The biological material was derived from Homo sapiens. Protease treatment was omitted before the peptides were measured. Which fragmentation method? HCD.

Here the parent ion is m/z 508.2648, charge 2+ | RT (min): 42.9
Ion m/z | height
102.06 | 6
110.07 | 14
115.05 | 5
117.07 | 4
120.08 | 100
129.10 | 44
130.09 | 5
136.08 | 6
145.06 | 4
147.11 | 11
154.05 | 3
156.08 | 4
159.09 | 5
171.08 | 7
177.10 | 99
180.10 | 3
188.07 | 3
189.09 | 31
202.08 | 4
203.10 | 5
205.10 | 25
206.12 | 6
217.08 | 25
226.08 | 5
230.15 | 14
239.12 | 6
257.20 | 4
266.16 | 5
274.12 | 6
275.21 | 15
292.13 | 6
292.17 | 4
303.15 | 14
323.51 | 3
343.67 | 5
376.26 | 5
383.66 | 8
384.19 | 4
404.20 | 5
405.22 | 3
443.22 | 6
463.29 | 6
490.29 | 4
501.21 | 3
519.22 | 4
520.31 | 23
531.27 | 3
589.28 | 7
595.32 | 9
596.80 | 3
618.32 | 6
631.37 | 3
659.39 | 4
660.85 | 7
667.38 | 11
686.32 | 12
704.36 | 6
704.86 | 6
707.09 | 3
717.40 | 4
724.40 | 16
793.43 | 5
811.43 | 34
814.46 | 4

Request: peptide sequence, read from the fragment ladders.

Given a precursor m/z of 508.2648 and a charge of 2+, the neutral mass equals 1014.515 Da.

y-ion ladder, read starting at the C-terminus, from H2O plus a proton (19.018):
y1 147.11: +128.09 = K
y2 275.21: +128.10 = K
y3 376.26: +101.05 = T
y4 463.29: +87.03 = S
y5 520.31: +57.02 = G
y6 667.38: +147.07 = F
y7 724.40: +57.02 = G
y8 811.43: +87.03 = S
From the end of the y ladder to the whole peptide (MH+): 204.09 = tentatively F + G, order unknown

The b-ion series, read from the N-terminus, with a start of 1.007 (one proton):
b2 205.10: +204.09 = tentatively F + G, order unknown
b3 292.13: +87.03 = S

These singly charged ions give only part of the sequence: <204.09>SGFGSTKK.

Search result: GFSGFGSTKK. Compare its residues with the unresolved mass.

204.09 = GF (calculated 204.090)
The peptide's calculated mass is 1014.513 Da.

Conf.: 0.99
Annotation:
* 120.08 = imm. F
* 177.10 = a2
* 129.10 = y1-H2O
* 811.43 = y8
* 189.09 = ST internal
* 205.10 = b2
* 520.31 = y5
* 724.40 = y7
* 275.21 = y2
* 230.15 = TK internal
* 667.38 = y6
* 147.11 = y1
* 171.08 = ST-H2O internal
* 274.12 = b3-H2O
* 463.29 = y4
* 292.13 = b3
* 793.43 = y8-H2O
* 376.26 = y3
* 130.09 = y1-NH3
* 145.06 = SG internal
* 117.07 = SG-CO internal
* 257.20 = y2-H2O